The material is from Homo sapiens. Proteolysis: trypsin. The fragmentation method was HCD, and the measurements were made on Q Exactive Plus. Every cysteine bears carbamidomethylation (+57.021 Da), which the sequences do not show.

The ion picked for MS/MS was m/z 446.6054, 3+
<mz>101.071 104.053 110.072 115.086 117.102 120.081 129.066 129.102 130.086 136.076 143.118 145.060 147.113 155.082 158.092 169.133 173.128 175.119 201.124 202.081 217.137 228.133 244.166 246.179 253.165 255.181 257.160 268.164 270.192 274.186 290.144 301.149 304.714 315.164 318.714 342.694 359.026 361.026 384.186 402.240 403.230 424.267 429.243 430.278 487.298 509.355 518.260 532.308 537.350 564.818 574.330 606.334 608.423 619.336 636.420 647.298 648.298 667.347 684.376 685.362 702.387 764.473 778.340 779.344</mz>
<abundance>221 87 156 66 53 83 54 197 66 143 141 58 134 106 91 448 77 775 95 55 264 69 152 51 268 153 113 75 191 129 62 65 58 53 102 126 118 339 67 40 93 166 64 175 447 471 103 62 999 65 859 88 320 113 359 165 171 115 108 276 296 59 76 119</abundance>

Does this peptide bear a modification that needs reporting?
No, none.

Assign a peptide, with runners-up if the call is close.
LRPGIVQSGGVVR
Assignment confidence: almost certain

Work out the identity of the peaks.
b5 537.350
y6 574.330
y1 175.119
a5 509.355
y5 487.298
b6 636.420
a6 608.423
y7 702.387
y7-NH3 685.362
b2-NH3 253.165
immonium Q 101.071
b2 270.192
y4 430.278
b4 424.267
y2 274.186
y7-H2O++ 342.694
y2-NH3 257.160
y7-H2O 684.376
internal PG 155.082
b6++ 318.714
y1-NH3 158.092
internal PGI 268.164
internal VQ 228.133
internal SGGV 301.149
b7 764.473
internal SG 145.060
internal SGG 202.081
internal VQS 315.164

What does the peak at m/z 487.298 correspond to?
Assignment for m/z 487.298: y5, i.e. the last 5 residues (GGVVR), charge 1+.

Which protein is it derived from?
Basement membrane-specific heparan sulfate proteoglycan core protein (HSPG2, P98160), residues 3529 to 3541.

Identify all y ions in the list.
y1, y2, y4, y5, y6 and y7.